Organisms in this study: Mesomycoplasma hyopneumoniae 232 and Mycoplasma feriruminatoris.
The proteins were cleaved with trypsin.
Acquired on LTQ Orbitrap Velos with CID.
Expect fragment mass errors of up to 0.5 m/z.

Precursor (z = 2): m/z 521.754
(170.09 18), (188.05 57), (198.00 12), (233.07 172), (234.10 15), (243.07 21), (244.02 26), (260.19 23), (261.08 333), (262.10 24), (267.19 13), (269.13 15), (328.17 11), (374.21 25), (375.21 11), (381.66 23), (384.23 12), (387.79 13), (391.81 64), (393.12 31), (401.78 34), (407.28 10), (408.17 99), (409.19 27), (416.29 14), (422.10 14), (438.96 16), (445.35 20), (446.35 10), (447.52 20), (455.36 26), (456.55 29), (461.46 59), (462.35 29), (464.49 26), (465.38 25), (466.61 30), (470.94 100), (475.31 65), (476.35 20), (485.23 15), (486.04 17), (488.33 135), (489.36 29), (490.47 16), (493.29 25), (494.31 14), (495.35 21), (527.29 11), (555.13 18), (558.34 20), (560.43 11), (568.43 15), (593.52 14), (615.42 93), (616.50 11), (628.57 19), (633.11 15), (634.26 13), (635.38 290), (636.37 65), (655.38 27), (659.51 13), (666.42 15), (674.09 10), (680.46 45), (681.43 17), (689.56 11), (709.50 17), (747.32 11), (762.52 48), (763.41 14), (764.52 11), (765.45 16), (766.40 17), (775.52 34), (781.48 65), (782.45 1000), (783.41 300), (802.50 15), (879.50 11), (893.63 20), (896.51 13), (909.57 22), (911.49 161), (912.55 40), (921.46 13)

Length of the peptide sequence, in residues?
8 amino acid residues.

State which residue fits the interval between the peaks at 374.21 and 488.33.
The spacing of 114.12 matches asparagine (N), whose residue mass is 114.04.

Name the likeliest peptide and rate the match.
MEFFNNLK, 99%

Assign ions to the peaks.
a2+ = 233.07, b2-H2O+ = 243.07, y2+ = 260.19, b2+ = 261.08, y3+ = 374.21, y6++ = 391.81, b3+ = 408.17, b3+ M+1 = 409.19, y4+ = 488.33, y4+ M+1 = 489.36, y5+ = 635.38, y5+ M+1 = 636.37, y6+ = 782.45, y7+ = 911.49, y7+ M+1 = 912.55

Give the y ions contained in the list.
y2, y3, y4, y5, y6 and y7.

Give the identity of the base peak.
At m/z 782.45: y6+, corresponding to the last 6 residues (FFNNLK), charge 1+.

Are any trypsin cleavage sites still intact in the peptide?
Zero missed sites.

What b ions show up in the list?
b2 and b3.